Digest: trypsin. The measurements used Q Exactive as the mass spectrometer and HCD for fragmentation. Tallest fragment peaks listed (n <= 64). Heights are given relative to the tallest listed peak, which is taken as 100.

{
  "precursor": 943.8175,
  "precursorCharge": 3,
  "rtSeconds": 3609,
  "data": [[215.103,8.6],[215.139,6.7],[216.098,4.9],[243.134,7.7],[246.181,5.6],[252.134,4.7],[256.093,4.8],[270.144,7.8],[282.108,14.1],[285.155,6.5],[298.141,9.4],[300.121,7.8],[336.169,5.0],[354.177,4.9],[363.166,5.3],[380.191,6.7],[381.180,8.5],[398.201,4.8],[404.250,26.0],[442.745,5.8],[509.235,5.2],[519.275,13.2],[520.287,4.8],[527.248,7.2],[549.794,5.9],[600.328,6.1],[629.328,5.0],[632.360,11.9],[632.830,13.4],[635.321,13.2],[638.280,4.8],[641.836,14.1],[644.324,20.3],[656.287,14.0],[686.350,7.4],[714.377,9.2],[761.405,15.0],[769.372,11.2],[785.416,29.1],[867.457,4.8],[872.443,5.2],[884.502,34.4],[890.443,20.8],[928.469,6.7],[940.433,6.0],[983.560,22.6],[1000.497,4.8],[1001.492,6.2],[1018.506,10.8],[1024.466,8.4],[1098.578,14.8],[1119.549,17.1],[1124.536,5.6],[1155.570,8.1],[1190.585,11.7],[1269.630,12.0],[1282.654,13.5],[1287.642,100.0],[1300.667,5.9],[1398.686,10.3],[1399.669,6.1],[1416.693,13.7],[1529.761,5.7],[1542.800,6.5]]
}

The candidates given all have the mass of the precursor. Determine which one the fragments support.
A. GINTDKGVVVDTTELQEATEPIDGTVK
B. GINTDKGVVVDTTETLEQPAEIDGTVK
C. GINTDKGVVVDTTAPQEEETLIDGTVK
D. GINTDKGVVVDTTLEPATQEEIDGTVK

D; GINTDKGVVVDTTLEPATQEEIDGTVK. Totals of matched b and y ions: 18 for A, 16 for B, 15 for C and 23 for D.

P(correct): 0.99
Ion assignments:
215.10  internal VD
215.14  internal TL
216.10  internal NT
243.13  internal LE
246.18  y2
252.13  internal PAT-H2O
270.14  internal PAT
285.16  b3
298.14  internal EPA
398.20  internal PATQ
404.25  y4
442.75  b9++
519.28  y5
527.25  internal PATQE
549.79  b11++
629.33  b6
632.36  y6
635.32  y12-H2O++
641.84  b13-H2O++
644.32  y12++
656.29  internal PATQEE
686.35  b7
761.41  y7
785.42  b8
867.46  b9-NH3
872.44  y8-H2O
890.44  y8
983.56  b10
1000.50  y9-H2O
1001.49  y9-NH3
1018.51  y9
1098.58  b11
1119.55  y10
1190.59  y11
1269.63  y12-H2O
1282.65  b13-H2O
1287.64  y12
1300.67  b13
1398.69  y13-H2O
1399.67  y13-NH3
1416.69  y13
1529.76  y14
1542.80  b15